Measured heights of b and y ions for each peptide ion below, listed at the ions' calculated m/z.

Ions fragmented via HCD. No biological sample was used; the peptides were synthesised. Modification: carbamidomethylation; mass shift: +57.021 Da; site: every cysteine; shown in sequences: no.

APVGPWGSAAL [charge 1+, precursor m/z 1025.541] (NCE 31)
169.097 1820 (b2);
268.166 953 (b3);
325.187 1967 (b4);
422.240 2010 (b5);
608.319 7061 (b6);
665.341 5186 (b7);
701.362 10000 (y7);
752.373 5195 (b8);
758.383 9844 (y8);
823.410 8149 (b9);
894.447 7246 (b10);
954.504 3550 (y10)

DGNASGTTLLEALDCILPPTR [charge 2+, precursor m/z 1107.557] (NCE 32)
173.056 169 (b2);
175.119 274 (y1);
287.099 855 (b3);
358.136 346 (b4);
373.219 428 (y3);
445.168 206 (b5);
470.272 10000 (y4);
583.356 1843 (y5);
603.237 167 (b7);
696.440 158 (y6);
704.285 152 (b8);
817.369 271 (b9);
856.471 1721 (y7);
971.498 1058 (y8);
1084.582 950 (y9);
1155.619 1735 (y10);
1243.616 179 (b13);
1284.662 1997 (y11);
1397.746 2119 (y12);
1510.830 908 (y13);
1611.877 812 (y14);
1769.947 517 (y16);
1856.979 261 (y17)

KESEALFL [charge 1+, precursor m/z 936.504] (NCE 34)
132.102 976 (y1);
258.145 9860 (b2);
279.170 2919 (y2);
345.177 2972 (b3);
474.219 4549 (b4);
545.257 7501 (b5);
658.341 10000 (b6);
805.409 1134 (b7)

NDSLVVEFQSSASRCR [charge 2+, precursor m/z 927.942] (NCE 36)
175.119 1204 (y1);
230.077 4436 (b2);
317.109 3059 (b3);
430.193 3264 (b4);
529.262 1252 (b5);
549.759 3223 (y9++);
713.349 773 (y12++);
769.891 880 (y13++);
813.407 10000 (y14++)

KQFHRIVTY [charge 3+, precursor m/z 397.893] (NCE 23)
182.081 6216 (y1);
271.148 146 (b4++);
283.129 2046 (y2);
326.195 222 (y5++);
349.198 354 (b5++);
405.740 589 (b6++);
455.275 4497 (b7++);
505.798 10000 (b8++);
532.288 250 (y8++);
651.382 181 (y5)

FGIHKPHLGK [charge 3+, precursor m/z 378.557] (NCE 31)
147.113 1606 (y1);
159.113 73 (y3++);
204.134 3142 (y2);
205.097 1722 (b2);
227.642 201 (y4++);
276.169 961 (y5++);
292.171 117 (b5++);
317.218 2700 (y3);
318.181 146 (b3);
340.216 643 (y6++);
408.746 10000 (y7++);
454.277 1526 (y4);
455.240 189 (b4);
465.288 802 (y8++);
493.798 5527 (y9++);
551.330 6523 (y5);
583.335 258 (b5);
679.425 2389 (y6);
816.484 813 (y7)

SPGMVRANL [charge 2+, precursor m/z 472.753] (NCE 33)
132.102 408 (y1);
185.092 1282 (b2);
242.114 1298 (b3);
246.145 83 (y2);
317.182 43 (y3);
373.154 172 (b4);
407.205 167 (b8++);
429.237 4309 (y8++);
472.222 79 (b5);
473.283 828 (y4);
572.352 2142 (y5);
628.324 132 (b6);
699.361 85 (b7);
703.392 1969 (y6);
760.413 10000 (y7);
813.404 246 (b8);
857.466 651 (y8)

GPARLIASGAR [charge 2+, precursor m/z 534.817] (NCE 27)
155.081 1809 (b2);
175.119 10000 (y1);
226.119 1112 (b3);
303.178 836 (y3);
382.220 3740 (b4);
390.210 2242 (y4);
447.761 797 (b10++);
457.780 1053 (y9++);
461.247 4490 (y5);
495.304 850 (b5);
574.331 3994 (y6);
608.388 3027 (b6);
679.425 2930 (b7);
687.415 8350 (y7);
766.457 1886 (b8);
823.478 2347 (b9);
894.516 8638 (b10)

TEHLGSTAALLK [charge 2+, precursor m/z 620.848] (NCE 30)
147.113 2510 (y1);
231.098 636 (b2);
260.197 1836 (y2);
368.156 4734 (b3);
373.281 521 (y3);
434.712 352 (b9++);
444.318 296 (y4);
481.241 2113 (b4);
505.803 10000 (y10++);
538.262 328 (b5);
570.325 495 (y11++);
703.435 429 (y7);
760.456 5518 (y8);
797.379 475 (b8);
868.416 1487 (b9);
873.540 2715 (y9);
981.500 1326 (b10);
1010.599 767 (y10);
1094.584 309 (b11)

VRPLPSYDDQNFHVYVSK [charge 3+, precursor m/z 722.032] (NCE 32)
147.113 4697 (y1);
233.660 119 (b4++);
234.145 10000 (y2);
256.177 4316 (b2);
282.187 593 (b5++);
325.703 259 (b6++);
333.213 2666 (y3);
366.706 1934 (y6++);
407.235 101 (b7++);
440.240 870 (y7++);
464.748 546 (b8++);
466.314 6782 (b4);
496.277 5112 (y4);
522.261 846 (b9++);
563.366 183 (b5);
586.291 968 (b10++);
595.345 3101 (y5);
618.804 1052 (y10++);
643.312 1405 (b11++);
650.398 4929 (b6);
676.318 141 (y11++);
716.846 1355 (b12++);
732.404 3862 (y6);
757.849 180 (y12++);
785.376 7998 (b13++);
801.365 177 (y13++);
813.462 1941 (b7);
834.910 5972 (b14++);
849.892 1664 (y14++);
879.472 1965 (y7);
916.442 4011 (b15++);
928.489 3840 (b8);
954.960 313 (y16++);
965.976 1298 (b16++);
993.515 1744 (y8);
1009.492 450 (b17++);
1043.516 5708 (b9);
1121.574 432 (y9);
1171.574 1494 (b10);
1236.601 484 (y10);
1285.617 1801 (b11);
1351.628 599 (y11);
1432.686 2781 (b12);
1514.691 153 (y12);
1569.745 133 (b13);
1698.776 153 (y14)

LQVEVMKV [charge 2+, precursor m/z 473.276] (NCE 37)
118.086 747 (y1);
242.150 8398 (b2);
246.181 10000 (y2);
341.218 1063 (b3);
377.222 4639 (y3);
470.261 670 (b4);
476.290 1692 (y4);
605.333 2167 (y5);
704.401 2230 (y6);
832.460 420 (y7)

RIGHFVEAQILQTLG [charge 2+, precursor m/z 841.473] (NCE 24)
290.171 583 (y3);
418.230 1141 (y4);
464.273 618 (b4);
519.778 3455 (b9++);
576.320 5137 (b10++);
632.862 3193 (b11++);
696.891 6904 (b12++);
710.410 712 (b6);
747.415 10000 (b13++);
803.957 2676 (b14++);
839.452 834 (b7);
910.489 684 (b8);
1038.548 1689 (b9);
1151.632 2556 (b10);
1264.716 3611 (b11);
1392.775 1292 (b12)

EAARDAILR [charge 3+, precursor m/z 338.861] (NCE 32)
175.119 6855 (y1);
201.147 156 (y3++);
272.130 434 (b5++);
288.203 10000 (y2);
372.230 1218 (y6++);
401.287 3611 (y3);
407.748 3201 (y7++);
443.267 1873 (y8++);
472.324 1123 (y4);
587.351 1110 (y5);
614.289 152 (b6)